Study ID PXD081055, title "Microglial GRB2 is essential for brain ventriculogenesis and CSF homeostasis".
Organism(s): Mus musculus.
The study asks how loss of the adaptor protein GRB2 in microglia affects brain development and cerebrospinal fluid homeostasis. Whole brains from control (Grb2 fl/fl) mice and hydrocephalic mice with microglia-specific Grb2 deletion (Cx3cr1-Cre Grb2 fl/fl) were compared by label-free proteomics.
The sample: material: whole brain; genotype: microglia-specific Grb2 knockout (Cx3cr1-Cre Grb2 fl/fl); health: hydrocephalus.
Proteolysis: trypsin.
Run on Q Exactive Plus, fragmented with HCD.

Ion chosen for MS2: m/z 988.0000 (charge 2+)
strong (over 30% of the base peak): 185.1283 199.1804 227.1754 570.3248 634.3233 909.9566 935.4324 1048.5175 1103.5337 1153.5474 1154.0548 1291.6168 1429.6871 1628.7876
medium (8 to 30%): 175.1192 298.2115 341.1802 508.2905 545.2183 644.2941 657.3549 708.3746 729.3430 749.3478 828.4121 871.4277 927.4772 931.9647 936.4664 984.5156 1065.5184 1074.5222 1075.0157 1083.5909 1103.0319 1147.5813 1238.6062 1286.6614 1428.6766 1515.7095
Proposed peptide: IAVGSDADVVIWDPDKM[Oxidation]K [very likely, 90%]
Chemical formula: C87H139N21O29S | Precursor error: +4.4 ppm | Matched intensity: 34% | Bond coverage: 7 of 17 | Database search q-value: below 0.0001 | Protein: Dihydropyrimidinase-related protein 1 (Crmp1, P97427) | Measured neutral mass: 1973.985 Da | Residues whose order the peaks leave open: I1-A2, V3-D8, P14-K18
Ion assignments: 634.32 [y5], 749.35 [y6], 935.43 [y7], 1048.52 [y8], 1147.58 [y9], 185.13 [b2], 729.34 [b8], 828.41 [b9], 927.48 [b10], 570.32 [y5-CH4SO], 871.43 [y7-CH4SO], 984.52 [y8-CH4SO], 1083.59 [y9-CH4SO], 341.18 [int(PDK)]